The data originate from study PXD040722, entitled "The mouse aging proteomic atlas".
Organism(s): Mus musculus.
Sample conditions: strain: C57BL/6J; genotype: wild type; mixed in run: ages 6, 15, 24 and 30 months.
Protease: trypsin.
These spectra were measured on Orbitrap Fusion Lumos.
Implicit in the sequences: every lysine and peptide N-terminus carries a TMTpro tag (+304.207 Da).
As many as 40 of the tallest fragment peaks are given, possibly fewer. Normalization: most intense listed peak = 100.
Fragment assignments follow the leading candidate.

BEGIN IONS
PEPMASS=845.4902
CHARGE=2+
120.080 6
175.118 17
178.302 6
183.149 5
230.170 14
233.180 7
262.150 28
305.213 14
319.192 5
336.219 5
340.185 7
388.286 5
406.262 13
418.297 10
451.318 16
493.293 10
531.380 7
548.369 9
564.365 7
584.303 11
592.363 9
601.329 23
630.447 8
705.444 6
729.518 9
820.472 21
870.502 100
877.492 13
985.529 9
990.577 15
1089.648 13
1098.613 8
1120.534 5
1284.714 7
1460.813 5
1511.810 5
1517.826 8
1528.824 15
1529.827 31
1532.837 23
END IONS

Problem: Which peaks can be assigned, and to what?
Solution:
y1 +R 175.118
y2 +S 262.150
y5 +PIE 601.329
y8 +GIV 870.502
y9 +D 985.529
y10 +L 1098.613
y12 +SV 1284.714
b1 +T 406.262
b2 +S 493.293
b3 +V 592.363
b4 +L 705.444
b5 +D 820.472
b6 +G 877.492
b7 +I 990.577
b8 +V 1089.648
y5-17 584.303
a3 564.365
PIE internal 340.185
tag ion 305.213

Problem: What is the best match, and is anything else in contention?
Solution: TSVLDGIVPIESR
Confidence in the match: secure
Runners-up: n/a